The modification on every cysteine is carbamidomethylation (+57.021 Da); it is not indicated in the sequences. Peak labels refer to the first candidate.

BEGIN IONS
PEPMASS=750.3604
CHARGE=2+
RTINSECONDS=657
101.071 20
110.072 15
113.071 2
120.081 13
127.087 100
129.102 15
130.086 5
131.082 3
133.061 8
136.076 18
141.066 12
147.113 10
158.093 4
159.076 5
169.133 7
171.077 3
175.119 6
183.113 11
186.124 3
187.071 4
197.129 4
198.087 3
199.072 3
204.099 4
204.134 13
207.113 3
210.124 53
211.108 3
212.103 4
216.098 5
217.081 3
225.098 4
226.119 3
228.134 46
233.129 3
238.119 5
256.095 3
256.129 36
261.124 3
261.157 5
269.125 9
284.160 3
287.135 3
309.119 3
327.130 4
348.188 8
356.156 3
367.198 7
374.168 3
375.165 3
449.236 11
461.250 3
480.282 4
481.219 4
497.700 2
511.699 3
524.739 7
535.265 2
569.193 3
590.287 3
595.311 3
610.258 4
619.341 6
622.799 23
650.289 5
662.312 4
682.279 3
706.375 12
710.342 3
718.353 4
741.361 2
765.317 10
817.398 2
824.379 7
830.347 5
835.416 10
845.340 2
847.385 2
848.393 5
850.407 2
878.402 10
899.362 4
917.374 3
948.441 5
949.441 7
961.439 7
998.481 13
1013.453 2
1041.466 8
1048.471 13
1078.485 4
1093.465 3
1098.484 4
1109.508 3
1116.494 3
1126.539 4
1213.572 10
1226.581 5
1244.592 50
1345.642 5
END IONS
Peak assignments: 101.071 is immonium Q; 129.102 is y1-H2O; 130.086 is y1-NH3; 131.082 is a2; 136.076 is immonium Y; 141.066 is b2-H2O; 147.113 is y1; 159.076 is b2; 261.157 is y2; 269.125 is b3-H2O; 287.135 is b3; 348.188 is y3; 356.156 is b4-H2O; 374.168 is b4; 449.236 is y4; 619.341 is y6; 662.312 is y12-H2O++; 706.375 is y7; 835.416 is y8; 998.481 is y9; 1109.508 is y10-NH3; 1126.539 is y10; 1213.572 is y11
Peptide call: GTQSQYESGLTSNK
Reliability: 0.90
Modifications: none
Explained intensity: 23%
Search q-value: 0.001
Observed mass: 1498.706 Da
Order not shown by the fragments: G1-T2, G9-L10

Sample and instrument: Material from Saccharomyces cerevisiae was analysed. Experimental condition: material: affinity-purified protein complexes from cell lysate; medium: YPD rich medium; time: grown to OD600 1.0; extract: anti-FLAG or IgG bead affinity purification, on-bead trypsin digest. The peptides come from proteins digested with trypsin. For these measurements the instrument was Q Exactive HF and fragmentation was done by HCD.